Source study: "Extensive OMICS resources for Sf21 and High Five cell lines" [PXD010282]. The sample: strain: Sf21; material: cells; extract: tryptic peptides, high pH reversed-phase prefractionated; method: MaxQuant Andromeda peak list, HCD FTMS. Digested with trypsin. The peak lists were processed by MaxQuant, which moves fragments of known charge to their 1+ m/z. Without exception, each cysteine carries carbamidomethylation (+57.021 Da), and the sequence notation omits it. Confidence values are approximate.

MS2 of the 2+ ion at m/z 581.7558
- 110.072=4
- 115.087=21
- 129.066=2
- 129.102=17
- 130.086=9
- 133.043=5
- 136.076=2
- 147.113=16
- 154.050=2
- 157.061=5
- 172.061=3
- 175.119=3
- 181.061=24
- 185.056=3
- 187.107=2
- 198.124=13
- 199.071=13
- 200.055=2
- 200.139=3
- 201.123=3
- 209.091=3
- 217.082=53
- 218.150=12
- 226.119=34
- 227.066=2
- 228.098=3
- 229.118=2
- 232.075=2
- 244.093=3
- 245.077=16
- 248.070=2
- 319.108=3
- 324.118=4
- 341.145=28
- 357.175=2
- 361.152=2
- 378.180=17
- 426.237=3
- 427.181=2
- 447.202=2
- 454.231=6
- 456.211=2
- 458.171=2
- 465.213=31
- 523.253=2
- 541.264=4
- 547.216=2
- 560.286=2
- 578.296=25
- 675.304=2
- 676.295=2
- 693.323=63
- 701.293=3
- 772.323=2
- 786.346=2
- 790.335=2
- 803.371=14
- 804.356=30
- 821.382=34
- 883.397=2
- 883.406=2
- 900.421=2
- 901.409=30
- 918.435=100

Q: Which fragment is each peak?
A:
mz,ion
147.11,y1
218.15,y2
378.18,y3
465.21,y4
578.30,y5
693.32,y6
821.38,y7
918.44,y8
245.08,b2
129.10,y1-H2O
130.09,y1-NH3
200.14,y2-H2O
201.12,y2-NH3
361.15,y3-NH3
447.20,y4-H2O
560.29,y5-H2O
676.30,y6-NH3
803.37,y7-H2O
804.36,y7-NH3
900.42,y8-H2O
901.41,y8-NH3
227.07,b2-H2O
324.12,b3-H2O
217.08,a2
198.12,internal PQ-CO
226.12,internal PQ
229.12,internal DL
232.08,internal CA
244.09,internal QD
248.07,internal SC
319.11,internal SCA
341.15,internal PQD
357.18,internal QDL
454.23,internal PQDL
541.26,internal PQDLS
701.29,internal PQDLSC
133.04,imm C(cam)

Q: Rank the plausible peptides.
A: DEPQDLSCAK
Confidence: 99%
Could also be: nothing close

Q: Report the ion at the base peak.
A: For m/z 918.435, the assignment is y8: the last 8 residues (PQDLSCAK), charge 1+.

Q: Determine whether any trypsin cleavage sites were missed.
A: No missed cleavages.

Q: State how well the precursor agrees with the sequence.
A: Against the calculated m/z of 581.7559, the error is -0.1 ppm.

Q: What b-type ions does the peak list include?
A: b2.